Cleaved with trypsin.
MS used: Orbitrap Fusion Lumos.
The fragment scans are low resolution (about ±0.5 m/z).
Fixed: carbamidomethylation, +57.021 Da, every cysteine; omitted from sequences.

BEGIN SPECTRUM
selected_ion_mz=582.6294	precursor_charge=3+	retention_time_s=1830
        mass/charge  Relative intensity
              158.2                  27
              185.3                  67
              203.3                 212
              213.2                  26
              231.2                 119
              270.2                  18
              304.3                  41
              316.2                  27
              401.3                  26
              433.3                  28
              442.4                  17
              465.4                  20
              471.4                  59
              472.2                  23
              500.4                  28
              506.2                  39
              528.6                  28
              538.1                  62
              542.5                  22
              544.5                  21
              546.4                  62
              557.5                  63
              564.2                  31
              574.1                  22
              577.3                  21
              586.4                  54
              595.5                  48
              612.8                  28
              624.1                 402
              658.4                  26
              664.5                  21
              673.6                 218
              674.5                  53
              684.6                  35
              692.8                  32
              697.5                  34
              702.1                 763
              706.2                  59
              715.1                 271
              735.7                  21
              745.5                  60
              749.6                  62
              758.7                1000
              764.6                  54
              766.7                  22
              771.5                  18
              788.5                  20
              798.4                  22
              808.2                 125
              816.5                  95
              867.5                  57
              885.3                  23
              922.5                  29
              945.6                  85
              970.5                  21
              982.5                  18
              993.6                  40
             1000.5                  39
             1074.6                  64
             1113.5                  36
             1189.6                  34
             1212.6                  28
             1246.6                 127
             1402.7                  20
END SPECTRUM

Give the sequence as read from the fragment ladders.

The precursor at m/z 582.6294 with charge 3+ has a neutral mass of 1744.866 Da.

y ions: C-terminus first, starting mass water plus a proton (19.018):
y2 304.3: +285.3 = a gap consistent with E + R, or V + W
y3 433.3: +129.0 = E
y4 546.4: +113.1 = L/I
y6 745.5: +199.1 = a gap consistent with A + K/Q
y7 816.5: +71.0 = A
y8 945.6: +129.1 = E
y9 1074.6: +129.0 = E
y10 1189.6: +115.0 = D
y11 1246.6: +57.0 = G
y ion 1402.7: +156.1 = a gap consistent with R, or G + V
Beyond the last y ion, up to the whole peptide (MH+): 343.2 = unidentified residues

b ladder, read from the N-terminal end, beginning with a proton (1.007):
b2 231.2: +230.2 = a gap consistent with D + D, or E + T, or M + V
b4 401.3: +170.1 = a gap consistent with A + V, or G + L/I
b5 500.4: +99.1 = V
b6 557.5: +57.1 = G

Between the cleavages of b 231.2 and y 1402.7, by the precursor mass: 113.0 = L/I
Between the cleavages of b 401.3 and y 1402.7, by the precursor mass: 57.1 = G

The steps fix [230.2]LGVGDEEA[199.1]LE[285.3], where a mass stands for residues that they leave open. L stands for leucine or isoleucine, which have the same mass.

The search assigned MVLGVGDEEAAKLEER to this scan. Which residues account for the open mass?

230.2 Da is MV, whose residues add up to 230.109.
199.1 Da is AK, whose residues add up to 199.132.
285.3 Da is ER, whose residues add up to 285.144.
Whole peptide: calculated 1744.867 Da, measured 1744.866.

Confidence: near certain
Matched peaks: {"y1-17": 158.2, "a2": 203.3, "b2-18": 213.2, "b2": 231.2, "y2": 304.3, "b4": 401.3, "y3": 433.3, "b5": 500.4, "y9^2+": 538.1, "y4": 546.4, "b6": 557.5, "y10^2+": 595.5, "y11^2+": 624.1, "y12^2+": 673.6, "y13^2+": 702.1, "y6": 745.5, "y14^2+": 758.7, "y15^2+": 808.2, "y7": 816.5, "y8": 945.6, "y9": 1074.6, "y10": 1189.6, "y11": 1246.6, "y13": 1402.7}